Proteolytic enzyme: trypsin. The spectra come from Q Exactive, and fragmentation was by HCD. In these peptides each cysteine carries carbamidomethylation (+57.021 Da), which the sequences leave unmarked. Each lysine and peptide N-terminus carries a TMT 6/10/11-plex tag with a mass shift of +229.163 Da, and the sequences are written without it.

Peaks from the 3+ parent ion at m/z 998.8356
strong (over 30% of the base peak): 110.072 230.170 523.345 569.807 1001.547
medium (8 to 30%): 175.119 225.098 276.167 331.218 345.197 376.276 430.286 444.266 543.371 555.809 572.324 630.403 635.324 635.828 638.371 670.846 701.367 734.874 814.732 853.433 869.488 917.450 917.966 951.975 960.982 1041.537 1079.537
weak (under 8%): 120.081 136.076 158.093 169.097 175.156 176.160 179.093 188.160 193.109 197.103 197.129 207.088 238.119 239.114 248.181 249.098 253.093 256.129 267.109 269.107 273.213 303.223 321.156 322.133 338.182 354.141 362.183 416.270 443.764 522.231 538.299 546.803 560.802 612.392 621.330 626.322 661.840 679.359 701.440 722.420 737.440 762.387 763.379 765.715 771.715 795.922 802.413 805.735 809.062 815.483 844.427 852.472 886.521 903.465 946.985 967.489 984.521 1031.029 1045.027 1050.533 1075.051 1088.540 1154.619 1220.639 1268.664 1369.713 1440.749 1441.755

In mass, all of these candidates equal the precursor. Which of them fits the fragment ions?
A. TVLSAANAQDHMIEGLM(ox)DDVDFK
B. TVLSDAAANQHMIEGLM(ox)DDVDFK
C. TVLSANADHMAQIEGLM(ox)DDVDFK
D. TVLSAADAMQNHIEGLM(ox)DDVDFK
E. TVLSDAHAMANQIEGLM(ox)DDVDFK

The answer is C, TVLSANADHMAQIEGLM(ox)DDVDFK. b and y ions matched in the spectrum: 13 for A, 11 for B, 18 for C, 12 for D and 12 for E.

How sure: secure
Ions assigned: 376.276 y1, 523.345 y2, 638.371 y3, 737.440 y4, 852.472 y5, 967.489 y6, 331.218 b1, 430.286 b2, 543.371 b3, 630.403 b4, 701.440 b5, 815.483 b6, 886.521 b7, 1001.547 b8, 569.807 b9^2, 635.324 b10^2, 670.846 b11^2, 734.874 b12^2, 1050.533 y7-CH4SO, 1220.639 y9-CH4SO, 612.392 b4-H2O, 869.488 b7-NH3, 984.521 b8-NH3, 560.802 b9-H2O^2, 626.322 b10-H2O^2, 661.840 b11-H2O^2, 303.223 a1, 225.098 int. DH-CO, 253.093 int. DH, 269.107 int. HM, 110.072 immonium H, 120.081 immonium F, 230.170 whole tag, 635.828 b10^2+i